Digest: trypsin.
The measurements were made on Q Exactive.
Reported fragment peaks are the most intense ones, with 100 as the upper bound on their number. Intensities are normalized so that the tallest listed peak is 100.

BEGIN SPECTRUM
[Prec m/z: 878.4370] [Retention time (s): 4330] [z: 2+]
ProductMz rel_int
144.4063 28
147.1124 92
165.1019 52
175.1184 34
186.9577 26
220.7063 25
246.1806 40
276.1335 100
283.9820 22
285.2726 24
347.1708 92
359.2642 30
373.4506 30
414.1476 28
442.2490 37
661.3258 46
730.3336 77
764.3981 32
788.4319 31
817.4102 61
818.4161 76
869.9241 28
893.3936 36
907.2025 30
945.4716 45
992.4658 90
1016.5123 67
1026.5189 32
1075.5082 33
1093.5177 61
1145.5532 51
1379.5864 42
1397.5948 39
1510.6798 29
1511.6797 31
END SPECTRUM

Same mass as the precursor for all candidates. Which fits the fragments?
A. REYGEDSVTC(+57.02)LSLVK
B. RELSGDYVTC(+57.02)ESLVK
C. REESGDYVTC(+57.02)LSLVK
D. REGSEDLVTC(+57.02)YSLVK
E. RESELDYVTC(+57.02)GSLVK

The answer is RESELDYVTC(+57.02)GSLVK, option E.

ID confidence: confident
Assigned peaks: 147.1124: y1; 992.4658: b8; 730.3336: b6; 1093.5177: b9; 1379.5864: b12-H2O; 246.1806: y2; 1397.5948: b12; 893.3936: b7; 1075.5082: b9-H2O; 1026.5189: y9; 764.3981: y7; 1511.6797: b13 13C; 359.2642: y3; 1510.6798: b13; 869.9241: p-NH3(2+)